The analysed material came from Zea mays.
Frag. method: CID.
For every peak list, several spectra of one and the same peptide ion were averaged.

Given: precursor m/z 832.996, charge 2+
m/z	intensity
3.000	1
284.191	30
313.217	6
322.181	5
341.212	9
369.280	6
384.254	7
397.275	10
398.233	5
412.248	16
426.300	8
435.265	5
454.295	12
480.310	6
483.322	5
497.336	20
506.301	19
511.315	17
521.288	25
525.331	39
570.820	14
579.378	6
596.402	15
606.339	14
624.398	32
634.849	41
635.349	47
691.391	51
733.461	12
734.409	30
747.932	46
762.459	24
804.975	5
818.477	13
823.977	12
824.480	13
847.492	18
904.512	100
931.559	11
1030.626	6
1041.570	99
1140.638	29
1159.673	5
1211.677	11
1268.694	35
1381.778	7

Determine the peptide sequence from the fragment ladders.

Precursor (2+) at m/z 832.996: neutral mass 1663.977 Da.

y series | from C-terminus | start H2O + H+ (19.018):
y2 322.181: +303.163 = a gap that fits F + R (order open)
y3 435.265: +113.084 = L/I
y4 506.301: +71.036 = A
y6 734.409: +228.108 = a gap that fits D + L/I, or E + V, or M + P (order open)
y7 847.492: +113.083 = L/I
y8 904.512: +57.020 = G
y9 1041.570: +137.058 = H
y10 1140.638: +99.068 = V
y11 1211.677: +71.039 = A
y12 1268.694: +57.017 = G
y13 1381.778: +113.084 = L/I
Remaining mass between the last y ion and MH+: 283.21 = residues not identified by this step

b series | from N-terminus | start H+ (1.007):
b? 284.191: +283.184 = residues not identified by this step
b? 397.275: +113.084 = L/I
b? 454.295: +57.020 = G
b? 525.331: +71.036 = A
b? 624.398: +99.067 = V
b? 818.477: +194.079 = a gap that fits G + H (order open)
b? 931.559: +113.082 = L/I
b? 1030.626: +99.067 = V
b? 1159.673: +129.047 = E

From these steps alone: {283.184}LGAVHGLVEAL{303.163}. Read L as L or I.

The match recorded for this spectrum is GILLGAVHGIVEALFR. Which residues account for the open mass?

283.184 Da is GIL, whose residues add up to 283.190.
303.163 Da is FR, whose residues add up to 303.170.
The peptide's calculated mass is 1663.977 Da.

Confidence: 0.99
Matched peaks:
  284.19 b3
  322.18 y2
  341.21 LGAV internal
  369.28 a4
  397.28 b4
  426.30 a5
  435.27 y3
  454.30 b5
  497.34 a6
  506.30 y4
  521.29 y9++
  525.33 b6
  570.82 y10++
  596.40 a7
  606.34 y11++
  624.40 b7
  634.85 y12++
  635.35 y12++ iso1
  691.39 y13++
  734.41 y6
  747.93 y14++
  818.48 b9
  823.98 parent-H2O++
  824.48 parent-H2O++ iso1
  847.49 y7
  904.51 y8
  931.56 b10
  1030.63 b11
  1041.57 y9
  1140.64 y10
  1159.67 b12
  1211.68 y11
  1268.69 y12
  1381.78 y13